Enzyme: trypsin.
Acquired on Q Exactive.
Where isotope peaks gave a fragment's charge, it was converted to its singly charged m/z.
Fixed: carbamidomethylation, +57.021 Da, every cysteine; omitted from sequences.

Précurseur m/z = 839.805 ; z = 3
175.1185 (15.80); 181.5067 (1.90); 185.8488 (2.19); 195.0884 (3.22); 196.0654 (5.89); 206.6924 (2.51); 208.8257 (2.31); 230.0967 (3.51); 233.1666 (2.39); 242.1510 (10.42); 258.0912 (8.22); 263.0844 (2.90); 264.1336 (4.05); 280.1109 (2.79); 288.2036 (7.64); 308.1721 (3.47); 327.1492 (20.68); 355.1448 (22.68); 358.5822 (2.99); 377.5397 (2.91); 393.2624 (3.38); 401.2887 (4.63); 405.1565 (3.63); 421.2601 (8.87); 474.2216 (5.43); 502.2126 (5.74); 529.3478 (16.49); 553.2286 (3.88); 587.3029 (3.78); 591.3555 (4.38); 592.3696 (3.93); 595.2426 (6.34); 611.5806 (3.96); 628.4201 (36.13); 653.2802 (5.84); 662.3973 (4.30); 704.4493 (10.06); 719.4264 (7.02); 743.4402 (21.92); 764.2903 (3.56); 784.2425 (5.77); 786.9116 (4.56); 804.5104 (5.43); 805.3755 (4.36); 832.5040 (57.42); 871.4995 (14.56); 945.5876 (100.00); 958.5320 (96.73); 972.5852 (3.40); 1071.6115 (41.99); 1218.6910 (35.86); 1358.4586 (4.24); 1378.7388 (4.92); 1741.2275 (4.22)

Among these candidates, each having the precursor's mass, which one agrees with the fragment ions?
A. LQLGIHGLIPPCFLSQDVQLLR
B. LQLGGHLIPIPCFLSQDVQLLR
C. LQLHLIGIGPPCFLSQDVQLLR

Answer: A (LQLGIHGLIPPCFLSQDVQLLR).

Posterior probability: 99%
What each peak is:
175.1185 → y1
195.0884 → HG internal
230.0967 → PC-CO internal
242.1510 → b2
258.0912 → PC internal
288.2036 → y2
308.1721 → GIH internal
355.1448 → PPC internal
401.2887 → y3
405.1565 → PCF internal
502.2126 → PPCF internal
529.3478 → y4
628.4201 → y5
662.3973 → b6
719.4264 → b7
743.4402 → y6
786.9116 → y13++
804.5104 → a8
832.5040 → b8
871.4995 → y7
945.5876 → b9
958.5320 → y8
1071.6115 → y9
1218.6910 → y10
1378.7388 → y11